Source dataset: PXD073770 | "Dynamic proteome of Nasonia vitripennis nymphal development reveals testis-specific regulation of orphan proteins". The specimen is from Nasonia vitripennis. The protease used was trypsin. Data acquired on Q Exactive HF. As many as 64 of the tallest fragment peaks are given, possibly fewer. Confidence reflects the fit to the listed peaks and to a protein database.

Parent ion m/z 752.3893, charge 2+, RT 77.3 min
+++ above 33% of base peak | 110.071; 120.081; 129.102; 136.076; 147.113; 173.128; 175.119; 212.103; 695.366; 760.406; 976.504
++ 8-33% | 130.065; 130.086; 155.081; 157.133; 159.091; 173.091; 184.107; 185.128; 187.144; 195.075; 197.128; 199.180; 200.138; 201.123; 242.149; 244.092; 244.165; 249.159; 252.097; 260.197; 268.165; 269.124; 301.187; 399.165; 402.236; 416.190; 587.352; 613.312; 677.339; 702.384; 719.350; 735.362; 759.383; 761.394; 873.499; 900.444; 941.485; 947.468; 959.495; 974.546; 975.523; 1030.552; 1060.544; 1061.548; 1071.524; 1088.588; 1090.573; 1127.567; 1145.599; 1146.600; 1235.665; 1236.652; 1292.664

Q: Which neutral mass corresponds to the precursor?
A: 1502.764 Da, the result of (m/z minus 1.00728) times 2.

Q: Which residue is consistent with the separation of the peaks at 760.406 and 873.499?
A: The separation is 113.093, consistent with leucine or isoleucine (L/I) at residue mass 113.084.

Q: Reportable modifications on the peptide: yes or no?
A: None.

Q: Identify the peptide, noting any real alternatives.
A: NPGFNTIEEELIK (confident)

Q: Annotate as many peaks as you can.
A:
Imm-F: 120.08
y1-H2O: 129.10
y12 2+: 695.37
y1: 147.11
b2: 212.10
y6: 760.41
y9: 1088.59
y1-NH3: 130.09
y2: 260.20
b2-NH3: 195.08
y7: 873.50
y11: 1292.66
b3-NH3: 252.10
y8: 974.55
b4: 416.19
y10: 1235.67
b3: 269.12
b4-NH3: 399.17
a2: 184.11